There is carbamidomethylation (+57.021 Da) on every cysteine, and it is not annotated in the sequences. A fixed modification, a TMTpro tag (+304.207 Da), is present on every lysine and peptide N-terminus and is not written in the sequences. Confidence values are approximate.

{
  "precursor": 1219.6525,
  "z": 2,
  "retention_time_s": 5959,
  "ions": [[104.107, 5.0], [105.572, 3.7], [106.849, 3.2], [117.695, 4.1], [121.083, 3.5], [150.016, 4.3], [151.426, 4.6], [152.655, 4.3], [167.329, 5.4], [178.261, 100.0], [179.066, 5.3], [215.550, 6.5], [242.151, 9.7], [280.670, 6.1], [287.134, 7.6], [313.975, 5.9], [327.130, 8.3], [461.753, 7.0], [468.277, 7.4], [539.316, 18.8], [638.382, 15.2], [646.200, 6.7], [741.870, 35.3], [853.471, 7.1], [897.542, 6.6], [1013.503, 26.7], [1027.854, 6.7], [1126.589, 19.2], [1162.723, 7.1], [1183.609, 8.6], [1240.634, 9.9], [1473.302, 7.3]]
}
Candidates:
1. YAVGSACIGGGQGIALIIQNTA | high
Modifications: only the fixed ones | Elemental formula: C100[13C]7H177N27[15N]2O33S | Precursor error: -2.3 ppm | Bonds covered: 8 of 21 | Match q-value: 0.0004 | Taxon: Mus musculus | Observed mass: 2437.290 Da | Stretches of unproven order: G4-A6, G11-A22
Peak annotations: internal-GIA at 242.151, y3-H2O at 287.134, b1 at 468.277, b2 at 539.316, b3 at 638.382, b6 at 853.471, b7 at 1013.503, b8 at 1126.589, b9 at 1183.609, b10 at 1240.634

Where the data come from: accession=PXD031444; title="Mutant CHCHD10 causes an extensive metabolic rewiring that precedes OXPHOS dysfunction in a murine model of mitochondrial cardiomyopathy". Material from Mus musculus was analysed. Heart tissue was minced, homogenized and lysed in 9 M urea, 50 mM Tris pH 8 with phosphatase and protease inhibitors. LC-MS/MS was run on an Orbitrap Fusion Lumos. Sample conditions: material: heart. The peptides come from proteins digested with trypsin. Mass spectrometer: Orbitrap Fusion Lumos. Fragmentation method: HCD.